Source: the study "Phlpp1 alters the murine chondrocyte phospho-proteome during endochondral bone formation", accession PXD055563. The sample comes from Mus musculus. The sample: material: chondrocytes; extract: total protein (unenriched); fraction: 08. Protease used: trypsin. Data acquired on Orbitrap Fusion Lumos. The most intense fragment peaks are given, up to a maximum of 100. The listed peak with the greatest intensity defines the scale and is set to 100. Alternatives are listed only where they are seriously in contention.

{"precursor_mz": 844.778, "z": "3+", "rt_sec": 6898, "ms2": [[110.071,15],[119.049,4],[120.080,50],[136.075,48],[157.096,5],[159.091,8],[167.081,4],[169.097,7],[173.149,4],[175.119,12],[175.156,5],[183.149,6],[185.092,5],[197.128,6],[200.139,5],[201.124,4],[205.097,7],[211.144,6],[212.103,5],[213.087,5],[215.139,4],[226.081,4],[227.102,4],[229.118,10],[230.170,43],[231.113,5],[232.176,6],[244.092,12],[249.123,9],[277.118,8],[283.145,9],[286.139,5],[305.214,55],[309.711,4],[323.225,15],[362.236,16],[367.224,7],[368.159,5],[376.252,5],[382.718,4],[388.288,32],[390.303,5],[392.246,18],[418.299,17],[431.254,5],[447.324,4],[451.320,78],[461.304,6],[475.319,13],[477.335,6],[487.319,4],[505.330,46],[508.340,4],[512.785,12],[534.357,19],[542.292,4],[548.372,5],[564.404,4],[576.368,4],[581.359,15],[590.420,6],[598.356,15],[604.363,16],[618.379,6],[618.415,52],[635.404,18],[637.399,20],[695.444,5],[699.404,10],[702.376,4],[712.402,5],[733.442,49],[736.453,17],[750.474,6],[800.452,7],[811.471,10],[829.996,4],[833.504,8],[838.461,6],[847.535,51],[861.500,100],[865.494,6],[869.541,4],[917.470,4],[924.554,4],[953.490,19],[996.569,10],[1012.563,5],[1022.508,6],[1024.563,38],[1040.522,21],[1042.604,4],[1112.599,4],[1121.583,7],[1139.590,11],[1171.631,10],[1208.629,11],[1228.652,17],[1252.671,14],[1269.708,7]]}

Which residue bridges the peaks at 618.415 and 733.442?
Delta = 115.027; match: aspartate (D) (residue mass 115.027).

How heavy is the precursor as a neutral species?
Computed: 2531.312 Da. Method: (m/z − 1.00728) × 3.

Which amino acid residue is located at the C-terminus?
Lysine, written K.

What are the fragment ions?
451.320	y_1+ +K(tmtpro)
598.356	y_2+ +M(ox)
699.404	y_3+ +T
800.452	y_4+ +T
392.246	b_1+ +(tmtpro)-S
505.330	b_2+ +L
618.415	b_3+ +I
733.442	b_4+ +D
861.500	b_5+ +Q
1024.563	b_6+ +Y
1171.631	b_7+ +F
1228.652	b_8+ +G
534.357	y_2-CH4SO+
635.404	y_3-CH4SO+
736.453	y_4-CH4SO+
865.494	y_5-CH4SO+
1012.563	y_6-CH4SO+
487.319	b_2-H2O+
477.335	a_2+
590.420	a_3+
833.504	a_5+
996.569	a_6+
157.096	int(GV)
201.124	int(ID-CO)
205.097	int(FG)
229.118	int(ID)
244.092	int(DQ)
249.123	int(EF-CO)
277.118	int(EF)
286.139	int(GVE)
368.159	int(YFG)
120.080	imm F
136.075	imm Y
305.214	tag ion

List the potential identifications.
(tmtpro)-SLIDQYFGVEFETTM(ox)K(tmtpro), 0.99

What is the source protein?
Ubiquitin carboxyl-terminal hydrolase 14 (Usp14, Q9JMA1), residues 241 to 256.

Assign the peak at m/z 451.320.
At m/z 451.320 the ion is y_1+, which denotes the last residue (K), charge 1+.